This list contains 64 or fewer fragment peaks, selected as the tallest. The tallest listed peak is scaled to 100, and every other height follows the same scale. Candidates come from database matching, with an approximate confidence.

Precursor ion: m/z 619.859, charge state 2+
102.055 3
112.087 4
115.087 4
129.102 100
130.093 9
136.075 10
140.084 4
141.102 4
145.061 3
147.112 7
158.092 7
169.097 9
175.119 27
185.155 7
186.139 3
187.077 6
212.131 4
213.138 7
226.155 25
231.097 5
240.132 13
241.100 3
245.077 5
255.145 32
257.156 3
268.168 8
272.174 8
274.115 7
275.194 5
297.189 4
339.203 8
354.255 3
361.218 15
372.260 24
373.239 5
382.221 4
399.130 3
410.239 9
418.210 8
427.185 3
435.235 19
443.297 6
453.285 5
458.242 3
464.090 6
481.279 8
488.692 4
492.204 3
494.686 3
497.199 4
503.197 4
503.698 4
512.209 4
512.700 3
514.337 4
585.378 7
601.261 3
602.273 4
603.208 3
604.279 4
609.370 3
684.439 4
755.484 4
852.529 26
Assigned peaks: 147.112 = y1 +K, 372.260 = y3 +PK, 443.297 = y4 +A, 514.337 = y5 +A, 585.378 = y6 +A, 684.439 = y7 +V, 755.484 = y8 +A, 852.529 = y9 +P, 129.102 = y1-H2O, 102.055 = a1, 231.097 = a2
Assignment: EEKPAVAAAPKK, probability 99%
Elemental formula: C55H95N15O17 | Matched intensity: 34% | Cleavages seen: 8 of 11 | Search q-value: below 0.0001 | Source protein: Alpha-crystallin B chain (Cryab, P23927) | Location: 164-175 | Neutral mass: 1237.703 Da

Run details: The biological material was derived from Mus musculus. Sample conditions: strain: C57BL/6J; material: retina; extract: global proteome (no glycan enrichment). Protease: trypsin. Spectra were acquired on LTQ Orbitrap Velos.